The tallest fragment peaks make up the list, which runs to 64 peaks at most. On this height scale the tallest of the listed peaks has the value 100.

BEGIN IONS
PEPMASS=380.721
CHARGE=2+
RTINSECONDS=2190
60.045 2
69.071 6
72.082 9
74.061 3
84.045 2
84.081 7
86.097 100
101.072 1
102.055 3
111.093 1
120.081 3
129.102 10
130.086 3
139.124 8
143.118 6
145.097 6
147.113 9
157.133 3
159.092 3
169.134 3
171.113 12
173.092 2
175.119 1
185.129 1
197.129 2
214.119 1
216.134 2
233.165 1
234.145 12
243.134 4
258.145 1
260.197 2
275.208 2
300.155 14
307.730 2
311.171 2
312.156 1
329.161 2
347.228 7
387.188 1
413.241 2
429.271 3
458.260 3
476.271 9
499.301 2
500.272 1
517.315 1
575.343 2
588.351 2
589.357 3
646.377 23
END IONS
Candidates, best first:
#1 TAAAWLK	very high, 98%
Mods: none | Theoretical neutral mass: 759.4279 Da | Matched intensity: 50% | Cleavages seen: 4 of 6 | Order taken from the database: T1-A2, A4-W5
Fragment matches: 86.097 [imm. L/I]; 129.102 [y1-H2O]; 147.113 [y1]; 84.081 [imm. K-NH3]; 145.097 [a2]; 74.061 [a1]; 159.092 [imm. W]; 130.086 [y1-NH3]; 329.161 [int. AAW]; 216.134 [a3]; 260.197 [y2]; 588.351 [y5]; 173.092 [b2]; 499.301 [y4-H2O]; 517.315 [y4]; 214.119 [int. AAA]

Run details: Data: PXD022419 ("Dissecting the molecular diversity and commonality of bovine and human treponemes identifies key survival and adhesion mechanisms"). Recorded for this sample: organism: Treponema phagedenis; material: cell pellet. The enzyme used for digestion was trypsin. Instrument used: Q Exactive.